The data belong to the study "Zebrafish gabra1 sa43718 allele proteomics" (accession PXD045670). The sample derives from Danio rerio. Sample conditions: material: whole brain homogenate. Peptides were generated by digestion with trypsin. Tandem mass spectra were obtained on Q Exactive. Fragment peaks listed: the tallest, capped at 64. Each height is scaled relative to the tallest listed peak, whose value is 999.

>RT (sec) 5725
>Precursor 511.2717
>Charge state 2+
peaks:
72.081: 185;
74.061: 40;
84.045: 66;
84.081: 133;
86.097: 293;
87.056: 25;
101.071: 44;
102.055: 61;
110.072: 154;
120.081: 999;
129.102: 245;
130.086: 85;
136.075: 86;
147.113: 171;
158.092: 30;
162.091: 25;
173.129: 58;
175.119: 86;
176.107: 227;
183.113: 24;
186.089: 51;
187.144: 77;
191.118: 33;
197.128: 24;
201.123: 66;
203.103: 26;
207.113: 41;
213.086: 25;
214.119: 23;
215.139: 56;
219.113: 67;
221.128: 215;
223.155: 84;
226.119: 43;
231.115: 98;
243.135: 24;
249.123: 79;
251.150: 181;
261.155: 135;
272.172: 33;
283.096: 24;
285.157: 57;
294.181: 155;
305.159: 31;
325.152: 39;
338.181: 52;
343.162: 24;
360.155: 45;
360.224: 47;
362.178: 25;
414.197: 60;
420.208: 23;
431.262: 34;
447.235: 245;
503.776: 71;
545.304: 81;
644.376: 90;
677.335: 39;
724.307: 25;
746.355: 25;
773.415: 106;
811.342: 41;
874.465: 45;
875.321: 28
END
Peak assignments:
y(1)+	147.113
y(2)+	261.155
y(3)+	360.224
y(4)+	431.262
y(5)+	545.304
y(6)+	644.376
y(7)+	773.415
y(8)+	874.465
b(2)+	249.123
y(1)-H2O+	129.102
y(1)-NH3+	130.086
b(2)-H2O+	231.115
b(3)-H2O+	360.155
a(2)+	221.128
int NA-CO	158.092
int NA	186.089
int VN	214.119
int VNA	285.157
int EVN-H2O	325.152
int EVN	343.162
int EVNA	414.197
imm(V)	72.081
imm(T)	74.061
imm(E-H2O)	84.045
imm(K-NH3)	84.081
imm(N)	87.056
imm(E)	102.055
imm(F)	120.081
Ranked matches: {"FTEVNAVNK": "99%"}
Chemical formula: C45H72N12O15 | Monoisotopic mass: 1020.5240 Da | Error: +4.7 ppm | Backbone bonds with an ion: 8 of 8 | Protein's organism: Danio rerio | Observed mass: 1020.529 Da